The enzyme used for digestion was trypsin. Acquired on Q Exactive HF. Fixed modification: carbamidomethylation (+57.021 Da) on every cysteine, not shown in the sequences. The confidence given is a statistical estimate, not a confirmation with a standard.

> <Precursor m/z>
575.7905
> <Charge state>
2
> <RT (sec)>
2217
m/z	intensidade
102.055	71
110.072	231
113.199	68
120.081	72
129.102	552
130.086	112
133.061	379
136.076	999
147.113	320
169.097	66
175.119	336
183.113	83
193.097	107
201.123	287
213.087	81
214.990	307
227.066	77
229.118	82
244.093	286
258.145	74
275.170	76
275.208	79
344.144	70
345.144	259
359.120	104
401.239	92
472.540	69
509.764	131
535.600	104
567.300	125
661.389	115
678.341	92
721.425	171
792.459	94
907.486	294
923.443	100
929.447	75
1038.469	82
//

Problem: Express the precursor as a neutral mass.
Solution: 1149.566 Da, the result of (m/z minus 1.00728) times 2.

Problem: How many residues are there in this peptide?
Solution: The peptide has 10 residues.

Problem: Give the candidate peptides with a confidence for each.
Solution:
* DQDAFEAVKK | very high, 99%

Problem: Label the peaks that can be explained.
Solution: imm. E (102.055), imm. F (120.081), y1-H2O (129.102), y1-NH3 (130.086), y1 (147.113), b2-NH3 (227.066), b2 (244.093), y2 (275.208), b3 (359.120), y9-NH3^2 (509.764), y6 (721.425), y7 (792.459), y8 (907.486)

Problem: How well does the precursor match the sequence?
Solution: The m/z calculates to 575.7906, so the error is -0.1 ppm.

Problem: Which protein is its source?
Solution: Structural maintenance of chromosomes protein 2 (Smc2, Q8CG48), residues 447 to 456.

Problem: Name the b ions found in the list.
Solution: b2 and b3.